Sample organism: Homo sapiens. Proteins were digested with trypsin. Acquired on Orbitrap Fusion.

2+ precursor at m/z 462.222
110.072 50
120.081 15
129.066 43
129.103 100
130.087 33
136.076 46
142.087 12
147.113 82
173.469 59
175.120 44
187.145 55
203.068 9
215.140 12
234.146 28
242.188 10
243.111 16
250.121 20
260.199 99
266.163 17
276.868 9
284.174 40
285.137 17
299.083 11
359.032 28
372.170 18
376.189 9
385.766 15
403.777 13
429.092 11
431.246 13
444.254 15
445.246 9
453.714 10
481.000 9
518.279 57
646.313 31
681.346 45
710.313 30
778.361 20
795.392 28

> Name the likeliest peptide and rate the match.
  GANYSFHK, probability 99%

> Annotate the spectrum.
immonium H at 110.072 | immonium F at 120.081 | b2 at 129.066 | y1-H2O at 129.103 | y1-NH3 at 130.087 | immonium Y at 136.076 | y1 at 147.113 | b3 at 243.111 | y2-H2O at 266.163 | y2 at 284.174 | internal FH at 285.137 | internal SFH at 372.170 | y3 at 431.246 | precursor-NH3^2+ at 453.714 | y4 at 518.279 | y5 at 681.346 | y6-NH3 at 778.361 | y6 at 795.392

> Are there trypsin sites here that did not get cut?
Zero missed sites.

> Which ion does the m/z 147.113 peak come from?
The peak at m/z 147.113 is assigned to y1, which represents the last residue (K), charge 1+.